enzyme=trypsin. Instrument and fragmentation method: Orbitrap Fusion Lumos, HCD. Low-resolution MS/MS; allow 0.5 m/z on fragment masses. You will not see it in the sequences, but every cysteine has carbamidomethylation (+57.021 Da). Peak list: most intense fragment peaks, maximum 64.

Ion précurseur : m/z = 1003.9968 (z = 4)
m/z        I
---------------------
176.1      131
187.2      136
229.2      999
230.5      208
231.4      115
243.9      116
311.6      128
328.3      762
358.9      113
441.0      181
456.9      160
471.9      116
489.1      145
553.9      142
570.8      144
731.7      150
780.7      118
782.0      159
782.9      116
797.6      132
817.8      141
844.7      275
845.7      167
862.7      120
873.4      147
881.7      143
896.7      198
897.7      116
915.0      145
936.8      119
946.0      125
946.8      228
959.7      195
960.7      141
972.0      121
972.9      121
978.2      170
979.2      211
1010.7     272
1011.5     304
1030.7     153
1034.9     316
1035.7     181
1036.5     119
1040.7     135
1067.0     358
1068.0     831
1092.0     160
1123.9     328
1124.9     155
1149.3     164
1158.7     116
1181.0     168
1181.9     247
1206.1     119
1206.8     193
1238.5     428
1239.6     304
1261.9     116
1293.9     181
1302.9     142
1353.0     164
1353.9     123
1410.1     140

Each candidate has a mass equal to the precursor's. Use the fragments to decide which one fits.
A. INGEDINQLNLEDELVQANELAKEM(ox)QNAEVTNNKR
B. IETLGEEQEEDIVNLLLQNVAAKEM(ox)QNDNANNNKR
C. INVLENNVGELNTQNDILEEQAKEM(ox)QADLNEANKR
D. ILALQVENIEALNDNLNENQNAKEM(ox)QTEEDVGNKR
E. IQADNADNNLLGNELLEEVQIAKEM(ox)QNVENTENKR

C

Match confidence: 0.99
Peak assignments: y6+ = 731.7, b7+ = 797.6, y14++ = 817.8, y7+ = 844.7, y7+ isotope = 845.7, y15++ = 881.7, b8+ = 896.7, b8+ isotope = 897.7, y8+ = 959.7, y8+ isotope = 960.7, y25+++ = 978.2, y17++ = 1010.7, y9+ = 1030.7, y18++ = 1067.0, y19++ = 1123.9, y30+++ = 1149.3, y10+ = 1158.7, y21++ = 1238.5, y23++ = 1353.0, y24++ = 1410.1